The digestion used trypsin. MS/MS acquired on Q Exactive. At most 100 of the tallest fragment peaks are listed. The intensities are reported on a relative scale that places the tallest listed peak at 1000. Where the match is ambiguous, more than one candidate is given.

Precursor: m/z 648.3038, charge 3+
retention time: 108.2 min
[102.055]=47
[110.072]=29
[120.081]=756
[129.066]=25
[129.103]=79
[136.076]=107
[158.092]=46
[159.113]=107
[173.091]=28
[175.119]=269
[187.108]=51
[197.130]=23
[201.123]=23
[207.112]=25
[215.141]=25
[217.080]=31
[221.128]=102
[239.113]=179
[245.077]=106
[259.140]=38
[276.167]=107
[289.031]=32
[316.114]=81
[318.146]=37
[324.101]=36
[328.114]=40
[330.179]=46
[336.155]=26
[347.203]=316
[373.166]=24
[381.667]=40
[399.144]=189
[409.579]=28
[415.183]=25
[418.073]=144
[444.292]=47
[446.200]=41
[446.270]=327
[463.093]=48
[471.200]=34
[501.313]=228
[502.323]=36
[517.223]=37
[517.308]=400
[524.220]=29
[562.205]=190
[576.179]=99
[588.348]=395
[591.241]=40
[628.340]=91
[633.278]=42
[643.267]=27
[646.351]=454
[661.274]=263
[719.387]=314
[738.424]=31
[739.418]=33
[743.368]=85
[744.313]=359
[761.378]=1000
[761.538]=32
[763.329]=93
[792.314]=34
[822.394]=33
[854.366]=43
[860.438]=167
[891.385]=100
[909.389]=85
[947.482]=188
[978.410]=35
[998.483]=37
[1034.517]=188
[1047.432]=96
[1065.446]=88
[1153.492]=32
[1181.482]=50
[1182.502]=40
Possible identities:
- THC[Carbamidomethyl]YVTFSSVDEAVATR, 99%
PTMs: carbamidomethylation on C3 | Formula: C83H127N23O29S | Calculated monoisotopic mass: 1941.8891 Da | Error: +0.3 ppm | Backbone bonds with an ion: 15 of 16 | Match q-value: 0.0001 | Source protein: SAP domain containing protein (SHCRBa_024_F14_R_340, A0A059Q0D7) | Observed mass: 1941.890 Da
Assigned peaks: [(102.055, "Imm-E"), (110.072, "Imm-H"), (120.081, "Imm-F"), (136.076, "Imm-Y"), (158.092, "y1-NH3"), (159.113, "int(SV-CO)"), (173.091, "int(AT)"), (175.119, "y1"), (187.108, "int(SV)"), (201.123, "int(VT)"), (217.080, "int(DE-CO)"), (239.113, "b2"), (245.077, "int(DE)"), (259.140, "y2-NH3"), (276.167, "y2"), (316.114, "int(DEA)"), (318.146, "int(TFS-H2O)"), (324.101, "int(C[Carbamidomethyl]Y)"), (330.179, "y3-NH3"), (336.155, "int(TFS)"), (347.203, "y3"), (381.667, "b6^2"), (399.144, "b3"), (415.183, "int(VDEA)"), (446.200, "b7-H2O^2"), (446.270, "y4"), (517.308, "y5"), (524.220, "int(C[Carbamidomethyl]YVT)"), (562.205, "b4"), (628.340, "y6-H2O"), (633.278, "a5"), (643.267, "b5-H2O"), (646.351, "y6"), (661.274, "b5"), (743.368, "y7-H2O"), (744.313, "b6-H2O"), (761.378, "y7"), (860.438, "y8"), (891.385, "b7-H2O"), (909.389, "b7"), (947.482, "y9"), (978.410, "b8-H2O"), (1034.517, "y10"), (1065.446, "b9-H2O")]